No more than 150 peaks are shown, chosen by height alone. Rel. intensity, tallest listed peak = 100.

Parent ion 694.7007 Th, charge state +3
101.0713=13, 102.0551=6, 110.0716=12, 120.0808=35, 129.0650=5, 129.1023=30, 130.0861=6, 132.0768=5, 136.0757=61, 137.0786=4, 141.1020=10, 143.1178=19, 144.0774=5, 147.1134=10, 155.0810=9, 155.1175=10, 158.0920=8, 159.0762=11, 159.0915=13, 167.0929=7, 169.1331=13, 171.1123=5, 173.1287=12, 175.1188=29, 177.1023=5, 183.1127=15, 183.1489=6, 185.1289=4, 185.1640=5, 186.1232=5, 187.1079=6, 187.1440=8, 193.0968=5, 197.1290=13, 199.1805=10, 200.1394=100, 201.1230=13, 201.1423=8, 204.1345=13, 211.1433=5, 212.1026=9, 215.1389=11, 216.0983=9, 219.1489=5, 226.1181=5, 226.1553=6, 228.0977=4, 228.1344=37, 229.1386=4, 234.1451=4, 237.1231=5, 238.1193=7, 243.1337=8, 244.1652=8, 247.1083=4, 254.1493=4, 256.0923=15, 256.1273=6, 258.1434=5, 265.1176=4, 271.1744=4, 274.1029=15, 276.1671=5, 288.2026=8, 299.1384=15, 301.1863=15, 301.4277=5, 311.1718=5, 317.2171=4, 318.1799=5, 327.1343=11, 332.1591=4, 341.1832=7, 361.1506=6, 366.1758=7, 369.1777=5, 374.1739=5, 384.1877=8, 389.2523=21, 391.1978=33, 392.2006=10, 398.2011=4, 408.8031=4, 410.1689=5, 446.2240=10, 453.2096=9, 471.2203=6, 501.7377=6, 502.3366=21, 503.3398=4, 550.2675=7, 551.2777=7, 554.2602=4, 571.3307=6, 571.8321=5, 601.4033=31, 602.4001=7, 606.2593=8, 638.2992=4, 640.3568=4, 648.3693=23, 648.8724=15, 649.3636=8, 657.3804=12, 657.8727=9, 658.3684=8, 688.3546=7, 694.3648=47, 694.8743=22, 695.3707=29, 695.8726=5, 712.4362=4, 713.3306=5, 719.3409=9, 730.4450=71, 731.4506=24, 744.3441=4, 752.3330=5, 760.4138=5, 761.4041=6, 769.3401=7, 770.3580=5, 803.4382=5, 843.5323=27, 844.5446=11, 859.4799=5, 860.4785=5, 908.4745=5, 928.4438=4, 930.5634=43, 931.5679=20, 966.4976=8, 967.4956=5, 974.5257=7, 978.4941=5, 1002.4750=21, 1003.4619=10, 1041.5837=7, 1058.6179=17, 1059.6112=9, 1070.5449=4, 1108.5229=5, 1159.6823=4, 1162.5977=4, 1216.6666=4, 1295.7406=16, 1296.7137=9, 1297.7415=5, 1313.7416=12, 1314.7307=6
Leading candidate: NLYYTNPGTQSIEVLTLR
Confidence: 99%
Precursor error: +0.5 ppm
Matched intensity: 54%
Bond coverage: 13 of 17
Taxon: Equus caballus
Ion assignments:
a2 200.1394
y6 730.4450
Y immonium 136.0757
y8 930.5634
b2 228.1344
b3 391.1978
y5 601.4033
y1 175.1188
y7 843.5323
y6 isotope 731.4506
y12-H2O++ 648.3693
y3 389.2523
y4 502.3366
y8 isotope 931.5679
y9 1058.6179
y12-H2O 1295.7406
int YY-CO 299.1384
int SI-H2O 183.1127
y12-H2O++ isotope 648.8724
Q immonium 101.0713
int LT-H2O 197.1290
int SI 201.1230
y12 1313.7416
y12++ 657.3804
int SI-CO 173.1287
int GT 159.0762
int YY 327.1343
int LT 215.1389
b3 isotope 392.2006
y12-NH3 1296.7137
int TN 216.0983
int PG 155.0810
int NP 212.1026
int LT-CO 187.1440
y2 288.2026
a2 isotope 201.1423
int IE 243.1337
int PGTQ 384.1877
y1-NH3 158.0920
y9-NH3 1041.5837
int PGT-H2O 238.1193
y10-H2O++ 571.3307
int PGT 256.1273
int PGTQS 471.2203
E immonium 102.0551
y3-H2O++ 186.1232
y10-H2O++ isotope 571.8321
b6-NH3 752.3330
int YT-CO 237.1231
b3-NH3 374.1739
y4 isotope 503.3398
int YT 265.1176
int YT-H2O 247.1083
Y immonium isotope 137.0786
b2 isotope 229.1386
b4 554.2602
y6-H2O 712.4362
y2-NH3 271.1744

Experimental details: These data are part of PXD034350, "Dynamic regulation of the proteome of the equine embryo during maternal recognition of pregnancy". The specimen is from Equus caballus. The digestion used trypsin. Spectra were recorded on Q Exactive HF using HCD fragmentation.